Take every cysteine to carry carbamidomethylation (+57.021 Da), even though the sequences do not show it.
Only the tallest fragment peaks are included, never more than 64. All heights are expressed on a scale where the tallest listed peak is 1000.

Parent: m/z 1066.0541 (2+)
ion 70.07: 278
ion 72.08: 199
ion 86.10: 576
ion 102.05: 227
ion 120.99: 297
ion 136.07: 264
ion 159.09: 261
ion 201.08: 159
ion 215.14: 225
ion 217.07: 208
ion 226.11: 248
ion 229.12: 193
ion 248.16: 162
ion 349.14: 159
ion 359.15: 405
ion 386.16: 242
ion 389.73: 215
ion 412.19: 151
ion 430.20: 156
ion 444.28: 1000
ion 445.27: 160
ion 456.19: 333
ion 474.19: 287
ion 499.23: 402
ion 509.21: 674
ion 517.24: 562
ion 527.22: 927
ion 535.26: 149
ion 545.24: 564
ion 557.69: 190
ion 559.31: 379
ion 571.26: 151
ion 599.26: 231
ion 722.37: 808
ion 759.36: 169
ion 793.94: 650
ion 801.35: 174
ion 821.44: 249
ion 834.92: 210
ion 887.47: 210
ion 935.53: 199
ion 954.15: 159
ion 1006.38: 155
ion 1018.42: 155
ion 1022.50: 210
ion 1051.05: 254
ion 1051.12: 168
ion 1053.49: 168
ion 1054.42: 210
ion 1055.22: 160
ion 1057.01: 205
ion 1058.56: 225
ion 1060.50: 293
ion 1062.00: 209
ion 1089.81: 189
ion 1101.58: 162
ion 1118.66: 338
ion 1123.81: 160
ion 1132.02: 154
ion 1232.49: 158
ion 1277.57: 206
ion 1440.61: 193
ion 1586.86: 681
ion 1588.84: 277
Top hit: EAASWPAGGWALLVYDPVTK (90%)
Modifications: none; Calculated mass: 2130.0786 Da; Matched intensity: 46%; Bonds covered: 9 of 19; Protein match: Superoxide dismutase (sodA, I3RA82); Organism: Haloferax mediterranei; Neutral mass: 2130.094 Da
Fragment ions:
70.07 → immonium P
72.08 → immonium V
86.10 → immonium L/I
136.07 → immonium Y
159.09 → immonium W
201.08 → b2
248.16 → y2
359.15 → b4
444.28 → y4
517.24 → a5
527.22 → b5-H2O
545.24 → b5
559.31 → y5
722.37 → y6
793.94 → y15 2+
821.44 → y7
1118.66 → y10
1586.86 → y15

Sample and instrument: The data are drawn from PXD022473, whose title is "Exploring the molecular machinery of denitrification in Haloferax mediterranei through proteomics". Taxon: Haloferax mediterranei ATCC 33500. The sample was digested using trypsin. Precursors were fragmented using CID.